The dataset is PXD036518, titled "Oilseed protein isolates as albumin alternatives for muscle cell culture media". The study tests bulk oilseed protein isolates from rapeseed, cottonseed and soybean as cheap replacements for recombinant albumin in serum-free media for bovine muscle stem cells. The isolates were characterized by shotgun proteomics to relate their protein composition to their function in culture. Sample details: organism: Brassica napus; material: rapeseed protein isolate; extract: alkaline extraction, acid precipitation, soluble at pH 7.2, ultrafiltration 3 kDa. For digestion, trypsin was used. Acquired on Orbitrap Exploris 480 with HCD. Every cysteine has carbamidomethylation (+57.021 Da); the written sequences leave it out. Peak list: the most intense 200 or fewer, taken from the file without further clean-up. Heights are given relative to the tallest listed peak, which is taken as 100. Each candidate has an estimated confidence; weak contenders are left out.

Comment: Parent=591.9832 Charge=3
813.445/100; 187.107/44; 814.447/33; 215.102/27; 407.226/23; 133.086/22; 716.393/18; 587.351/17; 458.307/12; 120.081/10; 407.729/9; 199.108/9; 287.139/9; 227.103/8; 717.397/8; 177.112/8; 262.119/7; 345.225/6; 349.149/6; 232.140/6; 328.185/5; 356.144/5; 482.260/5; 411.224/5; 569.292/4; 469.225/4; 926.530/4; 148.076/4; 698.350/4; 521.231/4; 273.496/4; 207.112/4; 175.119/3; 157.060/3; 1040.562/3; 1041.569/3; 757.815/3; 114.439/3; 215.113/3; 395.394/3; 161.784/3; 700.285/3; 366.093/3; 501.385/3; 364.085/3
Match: DVLTASFNIPEELLGR (confidence 99%)
Modified residues: none
Elemental formula: C79H128N20O26
Calculated monoisotopic mass: 1772.9309 Da
Mass error: -1.7 ppm
Backbone bonds with an ion: 10 of 15
Measured neutral mass: 1772.928 Da
Residues whose order the peaks leave open: D1-V2, T4-N8
Ion assignments:
| m/z | ion |
|---|---|
| 120.081 | imm. F |
| 175.119 | y1 |
| 187.107 | a2 |
| 199.108 | internal PE-CO |
| 215.102 | b2 |
| 215.113 | y2-NH3 |
| 227.103 | internal PE |
| 232.140 | y2 |
| 262.119 | internal FN |
| 328.185 | b3 |
| 345.225 | y3 |
| 349.149 | internal SFN |
| 356.144 | internal PEE |
| 407.226 | y7^2+ |
| 407.729 | y7^2+ 13C |
| 411.224 | b4-H2O |
| 458.307 | y4 |
| 469.225 | internal IPEE |
| 482.260 | b5-H2O |
| 569.292 | b6-H2O |
| 587.351 | y5 |
| 716.393 | y6 |
| 717.397 | y6 13C |
| 813.445 | y7 |
| 814.447 | y7 13C |
| 926.530 | y8 |